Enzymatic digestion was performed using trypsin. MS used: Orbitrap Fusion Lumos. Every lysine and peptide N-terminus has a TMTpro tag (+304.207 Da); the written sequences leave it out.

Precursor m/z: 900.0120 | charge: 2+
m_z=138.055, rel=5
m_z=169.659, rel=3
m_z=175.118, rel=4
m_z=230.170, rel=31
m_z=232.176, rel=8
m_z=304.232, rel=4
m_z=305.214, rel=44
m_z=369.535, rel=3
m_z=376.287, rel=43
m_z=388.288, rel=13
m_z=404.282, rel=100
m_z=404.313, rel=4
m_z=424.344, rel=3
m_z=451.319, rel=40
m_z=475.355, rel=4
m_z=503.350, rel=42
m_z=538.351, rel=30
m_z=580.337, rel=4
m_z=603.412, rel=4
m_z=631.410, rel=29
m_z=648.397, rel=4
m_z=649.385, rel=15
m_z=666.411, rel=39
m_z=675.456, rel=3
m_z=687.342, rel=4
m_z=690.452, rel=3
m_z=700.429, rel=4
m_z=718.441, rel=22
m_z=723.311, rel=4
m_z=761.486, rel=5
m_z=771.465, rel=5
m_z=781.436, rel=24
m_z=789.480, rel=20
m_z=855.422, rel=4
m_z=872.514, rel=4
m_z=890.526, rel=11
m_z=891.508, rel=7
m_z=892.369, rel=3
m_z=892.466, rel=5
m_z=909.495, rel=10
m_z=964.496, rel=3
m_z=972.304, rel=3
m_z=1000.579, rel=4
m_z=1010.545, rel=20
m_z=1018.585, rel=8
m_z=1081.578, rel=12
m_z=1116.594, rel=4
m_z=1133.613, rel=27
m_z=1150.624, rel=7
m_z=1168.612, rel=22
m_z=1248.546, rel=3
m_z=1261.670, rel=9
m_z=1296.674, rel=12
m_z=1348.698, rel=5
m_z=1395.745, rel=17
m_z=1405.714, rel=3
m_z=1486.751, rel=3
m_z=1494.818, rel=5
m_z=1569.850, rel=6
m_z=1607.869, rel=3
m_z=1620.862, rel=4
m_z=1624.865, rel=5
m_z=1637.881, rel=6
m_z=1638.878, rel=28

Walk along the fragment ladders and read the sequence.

The precursor at m/z 900.0120, charge 2+, has a neutral mass of 1798.009 Da.

Here is the y series, read from the C-terminus and starting from water plus a proton (19.018):
y1 451.319: +432.301 = K(+304.21)
y2 538.351: +87.032 = S
y3 666.411: +128.060 = Q
y4 781.436: +115.025 = D
y5 909.495: +128.059 = Q
y6 1010.545: +101.050 = T
y7 1081.578: +71.033 = A
y8 1168.612: +87.034 = S
y9 1296.674: +128.062 = Q
y10 1395.745: +99.071 = V
Between the last y ion and the whole peptide (MH+): 403.27 = V with the terminal +304.21

Start at 1.007 (a proton) and follow the b series from the N-terminus:
b1 404.282: +403.275 = V with the terminal +304.21
b2 503.350: +99.068 = V
b3 631.410: +128.060 = Q
b4 718.441: +87.031 = S
b5 789.480: +71.039 = A
b6 890.526: +101.046 = T
b7 1018.585: +128.059 = Q
b8 1133.613: +115.028 = D
b9 1261.670: +128.057 = Q
b10 1348.698: +87.028 = S
Last b -> MH+ - H2O (whole peptide): 432.31 = K(+304.21)

The spectrum matches VVQSATQDQSK, whose calculated mass is 1798.008 Da.

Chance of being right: 0.99
Ions assigned: 404.28 b1 | 305.21 whole tag | 376.29 a1 | 503.35 b2 | 451.32 y1 | 666.41 y3 | 538.35 y2 | 631.41 b3 | 1133.61 b8 | 781.44 y4 | 718.44 b4 | 1168.61 y8 | 789.48 b5 | 1010.55 y6 | 1395.75 y10 | 649.39 y3-NH3 | 1296.67 y9 | 1081.58 y7 | 890.53 b6 | 909.50 y5 | 1261.67 b9 | 1018.59 b7 | 892.47 y5-NH3 | 771.47 b5-H2O | 761.49 a5 | 1348.70 b10 | 1116.59 b8-NH3 | 872.51 b6-H2O | 1000.58 b7-H2O | 475.36 a2 | 700.43 b4-H2O | 603.41 a3 | 648.40 y3-H2O